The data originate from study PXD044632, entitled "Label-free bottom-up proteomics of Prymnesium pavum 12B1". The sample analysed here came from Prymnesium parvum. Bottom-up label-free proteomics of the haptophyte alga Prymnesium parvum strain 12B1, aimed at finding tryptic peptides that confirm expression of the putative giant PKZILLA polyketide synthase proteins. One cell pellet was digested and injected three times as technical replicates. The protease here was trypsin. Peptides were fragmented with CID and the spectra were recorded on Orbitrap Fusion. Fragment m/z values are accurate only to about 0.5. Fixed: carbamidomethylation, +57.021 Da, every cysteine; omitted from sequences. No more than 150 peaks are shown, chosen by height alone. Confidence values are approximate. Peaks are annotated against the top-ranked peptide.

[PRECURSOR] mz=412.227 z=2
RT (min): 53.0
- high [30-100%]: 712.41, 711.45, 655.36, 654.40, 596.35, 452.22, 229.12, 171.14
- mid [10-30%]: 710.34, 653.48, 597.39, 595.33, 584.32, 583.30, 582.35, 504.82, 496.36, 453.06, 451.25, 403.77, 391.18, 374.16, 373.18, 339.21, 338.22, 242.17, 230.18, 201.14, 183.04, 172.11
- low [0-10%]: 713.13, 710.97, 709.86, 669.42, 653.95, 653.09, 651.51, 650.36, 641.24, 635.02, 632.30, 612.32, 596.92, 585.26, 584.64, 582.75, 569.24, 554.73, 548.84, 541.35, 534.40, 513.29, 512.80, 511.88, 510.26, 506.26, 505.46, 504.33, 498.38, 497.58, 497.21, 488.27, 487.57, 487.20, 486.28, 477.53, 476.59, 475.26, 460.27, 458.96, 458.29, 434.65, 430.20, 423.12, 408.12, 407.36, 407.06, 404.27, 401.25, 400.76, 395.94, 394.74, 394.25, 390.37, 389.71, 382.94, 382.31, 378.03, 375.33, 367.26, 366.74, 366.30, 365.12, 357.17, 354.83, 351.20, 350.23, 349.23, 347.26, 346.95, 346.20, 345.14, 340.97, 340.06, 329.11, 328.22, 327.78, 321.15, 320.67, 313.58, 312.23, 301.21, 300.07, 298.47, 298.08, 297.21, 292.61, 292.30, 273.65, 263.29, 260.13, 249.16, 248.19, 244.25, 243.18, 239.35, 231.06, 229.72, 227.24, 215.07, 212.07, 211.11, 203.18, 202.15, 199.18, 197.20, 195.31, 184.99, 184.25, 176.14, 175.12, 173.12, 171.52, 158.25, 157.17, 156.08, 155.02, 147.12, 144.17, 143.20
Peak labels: 175.12: y1 +R, 338.22: y2 +Y, 451.25: y3 +L, 582.35: y4 +M, 653.48: y5 +A, 710.34: y6 +G, 171.14: b2 +IG, 242.17: b3 +A, 373.18: b4 +M, 486.28: b5 +L, 321.15: y2-NH3, 143.20: a2
Best match: IGAMLYR
Chance of being right: 99%
Also possible: none found
Chemical formula: C37H62N10O9S | Calculated mass: 822.4422 Da | Matched intensity: 18% | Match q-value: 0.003 | Protein: Clathrin heavy chain (AB1Y20_005212, A0AB34J4Q6) | Measured neutral mass: 822.439 Da | Residues the ladder does not order: none